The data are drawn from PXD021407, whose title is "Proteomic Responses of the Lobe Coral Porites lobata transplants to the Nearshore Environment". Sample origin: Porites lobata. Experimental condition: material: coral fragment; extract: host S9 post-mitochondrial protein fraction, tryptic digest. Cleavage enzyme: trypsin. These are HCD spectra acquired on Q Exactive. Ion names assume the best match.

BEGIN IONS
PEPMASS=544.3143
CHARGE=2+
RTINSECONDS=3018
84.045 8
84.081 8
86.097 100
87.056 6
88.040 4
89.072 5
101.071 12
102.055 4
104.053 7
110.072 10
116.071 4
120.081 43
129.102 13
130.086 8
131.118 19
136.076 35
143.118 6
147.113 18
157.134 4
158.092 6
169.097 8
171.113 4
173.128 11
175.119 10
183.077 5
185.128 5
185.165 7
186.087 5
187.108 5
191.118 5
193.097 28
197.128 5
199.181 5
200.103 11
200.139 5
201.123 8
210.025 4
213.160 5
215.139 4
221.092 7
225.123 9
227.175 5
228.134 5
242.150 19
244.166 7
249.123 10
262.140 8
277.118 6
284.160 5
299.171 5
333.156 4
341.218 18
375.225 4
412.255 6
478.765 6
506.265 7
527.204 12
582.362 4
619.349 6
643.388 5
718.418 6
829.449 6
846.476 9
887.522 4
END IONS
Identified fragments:
ion	m/z
L/I immonium	86.097
b2	242.150
internal QVL	341.218
y1	147.113
y1-H2O	129.102
Q immonium	101.071
b2-NH3	225.123
y7	846.476
K-NH3 immonium	84.081
Q-NH3 immonium	84.045
y2	262.140
y1-NH3	130.086
y4	506.265
M immonium	104.053
y7-NH3	829.449
y8-H2O++	478.765
y5	619.349
y6	718.418
D immonium	88.040
y3	375.225
b5	582.362
Best match: LQQVLMIDK
Est. probability: 99%
Modified residues: none
Matched intensity: 44%
Cleavages seen: 7 of 8
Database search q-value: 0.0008
Species: Porites lobata
Order not shown by the fragments: L1-Q2